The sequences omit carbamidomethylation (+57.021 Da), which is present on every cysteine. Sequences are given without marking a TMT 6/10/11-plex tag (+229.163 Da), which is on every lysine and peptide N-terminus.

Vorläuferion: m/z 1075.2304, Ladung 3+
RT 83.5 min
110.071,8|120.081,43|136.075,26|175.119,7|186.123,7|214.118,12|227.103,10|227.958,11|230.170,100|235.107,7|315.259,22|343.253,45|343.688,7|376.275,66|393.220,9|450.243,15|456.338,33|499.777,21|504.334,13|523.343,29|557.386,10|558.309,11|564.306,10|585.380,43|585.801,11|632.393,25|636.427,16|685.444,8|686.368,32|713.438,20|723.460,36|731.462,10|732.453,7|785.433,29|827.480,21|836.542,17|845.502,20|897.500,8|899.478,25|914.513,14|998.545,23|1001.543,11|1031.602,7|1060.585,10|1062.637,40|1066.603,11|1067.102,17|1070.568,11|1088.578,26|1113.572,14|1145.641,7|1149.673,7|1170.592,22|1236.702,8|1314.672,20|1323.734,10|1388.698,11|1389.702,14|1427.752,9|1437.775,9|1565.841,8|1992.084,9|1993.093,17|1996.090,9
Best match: AEQQVNVDGFAYAVELDNSVNVQQK (firm, 99%)
PTMs: only the fixed ones
Mass error: +4.1 ppm
Matched intensity: 42%
Bond coverage: 15 of 24
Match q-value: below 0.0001
Protein's organism: Drosophila melanogaster
Observed mass: 3222.669 Da
Order not fixed by the main ion series: A1-Q3, F10-A11, Y12-D17, S19-V20
Peak assignments: 376.275 [y1], 504.334 [y2], 632.393 [y3], 731.462 [y4], 845.502 [y5], 1031.602 [y7], 1145.641 [y8], 558.309 [b3], 686.368 [b4], 785.433 [b5], 899.478 [b6], 998.545 [b7], 1113.572 [b8], 1170.592 [b9], 1388.698 [b11], 120.081 [immonium F], 136.075 [immonium Y], 230.170 [cleaved tag], 1389.702 [b11 isotope]

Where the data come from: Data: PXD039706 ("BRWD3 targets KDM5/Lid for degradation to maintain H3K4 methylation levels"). Sample origin: Drosophila melanogaster. Recorded for this sample: material: embryos; time: 18-24 h after egg laying; extract: anti-HA immunoprecipitation; mixed conditions: BRWD3-HA IP and Oregon-R control IP, 3 replicates each. Proteins were proteolysed with trypsin. The measurements used Orbitrap Fusion as the mass spectrometer and HCD for fragmentation.